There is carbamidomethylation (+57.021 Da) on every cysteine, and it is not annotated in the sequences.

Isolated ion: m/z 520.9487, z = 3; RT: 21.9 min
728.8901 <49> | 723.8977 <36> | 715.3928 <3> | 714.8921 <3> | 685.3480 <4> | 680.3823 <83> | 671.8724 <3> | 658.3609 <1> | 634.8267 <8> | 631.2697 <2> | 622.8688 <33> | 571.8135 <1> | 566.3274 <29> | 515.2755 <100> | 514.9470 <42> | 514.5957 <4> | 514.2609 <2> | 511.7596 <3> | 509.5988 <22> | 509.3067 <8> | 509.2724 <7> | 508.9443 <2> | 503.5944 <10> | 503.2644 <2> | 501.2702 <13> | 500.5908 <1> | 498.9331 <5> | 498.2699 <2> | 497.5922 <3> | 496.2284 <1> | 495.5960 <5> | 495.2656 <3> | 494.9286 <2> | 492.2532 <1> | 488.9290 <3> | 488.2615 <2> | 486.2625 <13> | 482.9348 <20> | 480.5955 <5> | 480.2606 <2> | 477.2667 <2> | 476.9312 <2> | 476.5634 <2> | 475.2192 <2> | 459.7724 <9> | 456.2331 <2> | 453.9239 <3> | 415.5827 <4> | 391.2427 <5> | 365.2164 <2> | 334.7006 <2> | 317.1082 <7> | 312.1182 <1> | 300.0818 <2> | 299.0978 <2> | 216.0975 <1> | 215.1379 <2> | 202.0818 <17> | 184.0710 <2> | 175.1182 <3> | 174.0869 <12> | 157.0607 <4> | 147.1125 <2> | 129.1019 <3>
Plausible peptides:
1. NSDLNVHLRVHTR, probability 99%
PTMs: none
Precursor mass error: -2.4 ppm
Intensity explained: 70%
Neutral mass: 1559.824 Da
Stretches of unproven order: R9-T12
Peak assignments: y1 +R 175.1182, y5++ 334.7006, y6++ +L 391.2427, y7++ +H 459.7724, y8++ +V 509.3067, y9++ +N 566.3274, y10++ +L 622.8688, y10+++ 415.5827, y11++ +D 680.3823, y11+++ 453.9239, y12++ +S 723.8977, y12+++ 482.9348, b2 +NS 202.0818, b3 +D 317.1082, y4-NH3 495.2656, y11-NH3++ 671.8724, y12-H2O++ 714.8921, b2-H2O 184.0710, b3-H2O 299.0978, b3-NH3 300.0818, b11-NH3++ 634.8267, b12-NH3++ 685.3480, a2 174.0869, precursor-H2O+++ 514.9470, precursor-NH3+++ 515.2755, y12-H2O++ isotope 715.3928

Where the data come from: Sample details: run type: standard. Which fragmentation method? HCD. Material: synthetic peptides.